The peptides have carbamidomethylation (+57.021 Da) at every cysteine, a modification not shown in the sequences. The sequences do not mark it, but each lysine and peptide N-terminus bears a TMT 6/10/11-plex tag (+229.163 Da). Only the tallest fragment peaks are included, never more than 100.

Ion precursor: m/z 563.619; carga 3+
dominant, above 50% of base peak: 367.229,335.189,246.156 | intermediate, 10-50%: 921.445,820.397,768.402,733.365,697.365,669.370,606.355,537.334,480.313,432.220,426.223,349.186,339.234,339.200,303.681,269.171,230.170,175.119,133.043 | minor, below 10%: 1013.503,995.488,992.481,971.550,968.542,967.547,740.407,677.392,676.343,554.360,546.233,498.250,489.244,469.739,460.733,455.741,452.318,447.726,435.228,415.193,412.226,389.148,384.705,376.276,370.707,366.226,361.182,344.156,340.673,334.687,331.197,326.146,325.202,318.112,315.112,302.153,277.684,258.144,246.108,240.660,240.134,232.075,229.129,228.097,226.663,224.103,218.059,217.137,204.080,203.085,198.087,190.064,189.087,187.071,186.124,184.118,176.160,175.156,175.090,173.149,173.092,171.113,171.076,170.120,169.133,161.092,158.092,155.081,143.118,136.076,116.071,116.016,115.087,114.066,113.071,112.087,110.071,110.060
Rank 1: HIGCATSGLMADAR
Estimated confidence: confident, 99%
Alternatives: none found
Mods: only the fixed ones; Monoisotopic mass: 1687.8337 Da; Share of listed intensity explained: 75%; Cleavages seen: 12 of 13; Taxon: Drosophila melanogaster; Neutral mass: 1687.835 Da
Assigned peaks: 175.12: y1 | 246.16: y2 | 361.18: y3 | 432.22: y4 | 676.34: y6 | 733.37: y7 | 820.40: y8 | 921.45: y9 | 992.48: y10 | 367.23: b1 | 184.12: b1 2+ | 480.31: b2 | 240.66: b2 2+ | 537.33: b3 | 269.17: b3 2+ | 697.37: b4 | 349.19: b4 2+ | 768.40: b5 | 384.71: b5 2+ | 435.23: b6 2+ | 1013.50: b8 | 158.09: y1-NH3 | 229.13: y2-NH3 | 344.16: y3-NH3 | 415.19: y4-NH3 | 546.23: y5-NH3 | 426.22: b6-H2O 2+ | 469.74: b7-H2O 2+ | 995.49: b8-H2O | 498.25: b8-H2O 2+ | 339.23: a1 | 452.32: a2 | 669.37: a4 | 740.41: a5 | 143.12: IG-CO internal | 155.08: AT-H2O internal | 161.09: TS-CO internal | 171.08: TS-H2O internal | 171.11: IG internal | 173.09: AT internal | 175.09: MA-CO internal | 187.07: AD internal | 189.09: TS internal | 190.06: GC-CO internal | 203.09: MA internal | 204.08: CA-CO internal | 218.06: GC internal | 228.10: TSG-H2O internal | 232.08: CA internal | 240.13: SGL-H2O internal | 246.11: TSG internal | 258.14: SGL internal | 302.15: GLM internal | 318.11: MAD internal | 389.15: MADA internal | 110.07: Imm-H | 112.09: Imm-R-NH3 | 133.04: Imm-C(cam) | 230.17: cleaved tag

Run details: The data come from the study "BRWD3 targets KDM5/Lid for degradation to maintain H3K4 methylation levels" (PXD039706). Sample from Drosophila melanogaster. The sample: material: embryos; time: 18-24 h after egg laying; extract: anti-HA immunoprecipitation; mixed conditions: BRWD3-HA IP and Oregon-R control IP, 3 replicates each. The peptides result from digestion with trypsin. MS/MS on Orbitrap Fusion, fragmentation by HCD.